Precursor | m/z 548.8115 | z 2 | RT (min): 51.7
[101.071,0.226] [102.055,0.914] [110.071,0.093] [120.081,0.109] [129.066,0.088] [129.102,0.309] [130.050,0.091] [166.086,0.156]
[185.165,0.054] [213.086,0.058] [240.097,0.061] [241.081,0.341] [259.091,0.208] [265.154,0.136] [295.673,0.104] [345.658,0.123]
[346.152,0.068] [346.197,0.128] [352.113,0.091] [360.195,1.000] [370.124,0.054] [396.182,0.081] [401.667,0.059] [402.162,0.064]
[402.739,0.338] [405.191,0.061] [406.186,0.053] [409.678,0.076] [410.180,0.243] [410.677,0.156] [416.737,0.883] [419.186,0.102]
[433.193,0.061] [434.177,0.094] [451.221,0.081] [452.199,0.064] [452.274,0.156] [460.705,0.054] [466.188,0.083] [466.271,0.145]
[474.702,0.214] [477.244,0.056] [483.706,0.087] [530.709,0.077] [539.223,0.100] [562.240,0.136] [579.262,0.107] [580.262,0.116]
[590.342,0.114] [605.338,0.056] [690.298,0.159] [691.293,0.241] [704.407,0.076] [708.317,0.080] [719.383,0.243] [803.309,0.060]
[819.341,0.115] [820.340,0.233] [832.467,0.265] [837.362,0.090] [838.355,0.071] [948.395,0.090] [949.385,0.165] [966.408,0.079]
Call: AGVKPHELVF - 0.99
Modifications: none
Precursor error: +0.7 ppm
Share of listed intensity explained: 44%
Backbone bonds with an ion: 5 of 9
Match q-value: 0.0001
Precursor neutral mass: 1095.608 Da
Order not shown by the fragments: A1-G2, V3-H6
What each peak is:
| m/z | ion |
|---|---|
| 101.071 | a_2 |
| 102.055 | Imm-E |
| 110.071 | Imm-H |
| 120.081 | Imm-F |
| 129.066 | b_2 |
| 166.086 | y_1 |
| 265.154 | y_2 |
| 295.673 | b_6 2+ |
| 360.195 | b_7 2+ |
| 416.737 | b_8 2+ |
| 466.271 | b_9 2+ |
| 477.244 | internal PHEL |
| 590.342 | b_6 |
| 719.383 | b_7 |
| 832.467 | b_8 |

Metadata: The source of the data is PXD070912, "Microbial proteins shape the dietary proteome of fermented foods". Proteins were digested with trypsin. For these measurements the instrument was Orbitrap Exploris 480 and fragmentation was done by HCD.